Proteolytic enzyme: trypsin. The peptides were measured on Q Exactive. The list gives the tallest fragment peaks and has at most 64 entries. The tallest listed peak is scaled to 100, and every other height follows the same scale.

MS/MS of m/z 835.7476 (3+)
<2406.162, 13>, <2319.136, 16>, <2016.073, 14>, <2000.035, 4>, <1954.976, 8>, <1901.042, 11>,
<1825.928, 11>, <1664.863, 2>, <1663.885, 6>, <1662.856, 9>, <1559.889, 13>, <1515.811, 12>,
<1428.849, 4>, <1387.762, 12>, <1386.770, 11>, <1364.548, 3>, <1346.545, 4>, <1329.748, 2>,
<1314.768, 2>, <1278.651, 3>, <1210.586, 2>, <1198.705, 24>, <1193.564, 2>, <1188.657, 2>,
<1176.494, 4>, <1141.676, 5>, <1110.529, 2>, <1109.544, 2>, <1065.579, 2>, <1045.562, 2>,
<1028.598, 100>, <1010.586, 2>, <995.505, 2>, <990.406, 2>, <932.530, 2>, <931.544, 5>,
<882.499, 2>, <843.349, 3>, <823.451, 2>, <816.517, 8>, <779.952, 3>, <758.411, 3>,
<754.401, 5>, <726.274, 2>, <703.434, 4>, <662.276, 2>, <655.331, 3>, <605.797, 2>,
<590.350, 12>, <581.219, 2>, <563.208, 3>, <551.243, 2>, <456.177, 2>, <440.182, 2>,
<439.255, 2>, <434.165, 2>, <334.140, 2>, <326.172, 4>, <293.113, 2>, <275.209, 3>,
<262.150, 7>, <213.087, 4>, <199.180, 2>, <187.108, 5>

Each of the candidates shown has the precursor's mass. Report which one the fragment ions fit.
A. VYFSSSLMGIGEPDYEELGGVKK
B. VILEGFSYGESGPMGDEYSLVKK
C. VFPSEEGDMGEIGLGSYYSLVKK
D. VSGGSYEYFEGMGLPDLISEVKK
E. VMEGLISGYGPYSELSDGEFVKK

VSGGSYEYFEGMGLPDLISEVKK, labeled D. Matching b and y ions: 2 for A, 2 for B, 2 for C, 23 for D and 2 for E.

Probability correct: 0.99
Annotated peaks: [(275.209, "y2"), (590.350, "y5"), (703.434, "y6"), (816.517, "y7"), (931.544, "y8"), (1028.598, "y9"), (1141.676, "y10"), (1198.705, "y11"), (1329.748, "y12"), (1386.770, "y13"), (1515.811, "y14"), (758.411, "y14++"), (1662.856, "y15"), (1825.928, "y16"), (1954.976, "y17"), (2319.136, "y21"), (2406.162, "y22"), (187.108, "b2"), (551.243, "b6"), (843.349, "b8"), (990.406, "b9"), (1176.494, "b11"), (1364.548, "b13"), (1010.586, "y9-H2O"), (662.276, "b7-H2O"), (1346.545, "b13-H2O"), (213.087, "PD internal"), (293.113, "YE internal"), (326.172, "LPD internal"), (334.140, "FEG internal"), (439.255, "LPDL internal"), (440.182, "EYF internal"), (456.177, "YEY internal"), (655.331, "PDLISE internal"), (1387.762, "y13 13C")]